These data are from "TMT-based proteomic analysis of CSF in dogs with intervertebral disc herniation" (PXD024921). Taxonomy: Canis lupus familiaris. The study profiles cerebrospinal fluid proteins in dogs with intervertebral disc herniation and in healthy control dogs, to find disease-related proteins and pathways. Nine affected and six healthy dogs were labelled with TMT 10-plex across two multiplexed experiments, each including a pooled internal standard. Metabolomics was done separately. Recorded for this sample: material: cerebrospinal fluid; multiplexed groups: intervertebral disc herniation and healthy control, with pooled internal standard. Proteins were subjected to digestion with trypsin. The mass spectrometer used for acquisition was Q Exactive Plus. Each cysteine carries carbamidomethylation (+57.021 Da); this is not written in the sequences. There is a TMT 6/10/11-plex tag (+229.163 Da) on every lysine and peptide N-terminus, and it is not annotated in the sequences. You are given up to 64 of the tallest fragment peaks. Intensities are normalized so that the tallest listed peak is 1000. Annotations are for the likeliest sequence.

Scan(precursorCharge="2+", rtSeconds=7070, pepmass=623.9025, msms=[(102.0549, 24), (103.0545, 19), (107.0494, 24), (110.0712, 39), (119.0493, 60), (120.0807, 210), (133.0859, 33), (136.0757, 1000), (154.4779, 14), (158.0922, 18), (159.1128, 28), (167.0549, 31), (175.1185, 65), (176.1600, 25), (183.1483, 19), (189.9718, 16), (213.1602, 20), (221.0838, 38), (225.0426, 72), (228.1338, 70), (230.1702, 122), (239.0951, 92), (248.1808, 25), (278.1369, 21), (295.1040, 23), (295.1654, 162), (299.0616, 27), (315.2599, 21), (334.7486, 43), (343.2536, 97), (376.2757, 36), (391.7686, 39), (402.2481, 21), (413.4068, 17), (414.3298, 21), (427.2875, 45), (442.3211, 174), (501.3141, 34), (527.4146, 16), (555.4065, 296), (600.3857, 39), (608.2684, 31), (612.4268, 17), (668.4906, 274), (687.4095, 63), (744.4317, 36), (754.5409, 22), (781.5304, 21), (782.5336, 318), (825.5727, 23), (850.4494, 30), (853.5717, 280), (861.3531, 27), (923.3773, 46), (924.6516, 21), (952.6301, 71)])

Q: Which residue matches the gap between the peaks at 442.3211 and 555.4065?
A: Gap of 113.0854 observed, consistent with residue mass 113.0841 for leucine or isoleucine (L/I).

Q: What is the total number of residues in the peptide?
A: It has 9 residues.

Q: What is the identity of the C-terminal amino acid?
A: Leucine or isoleucine (L/I)

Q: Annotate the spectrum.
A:
- 295.1654: y2
- 343.2536: b1
- 442.3211: b2
- 555.4065: b3
- 668.4906: b4
- 782.5336: b5
- 853.5717: b6
- 952.6301: b7
- 315.2599: a1
- 414.3298: a2
- 527.4146: a3
- 754.5409: a5
- 825.5727: a6
- 213.1602: internal VL
- 228.1338: internal LN
- 136.0757: imm Y
- 230.1702: whole tag

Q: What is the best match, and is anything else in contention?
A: LVLLNAVYL
Probability: 0.99

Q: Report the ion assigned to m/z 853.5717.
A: What appears at m/z 853.5717 is b6, namely the first 6 residues (LVLLNA), charge 1+.

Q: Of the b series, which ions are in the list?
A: b1, b2, b3, b4, b5, b6 and b7.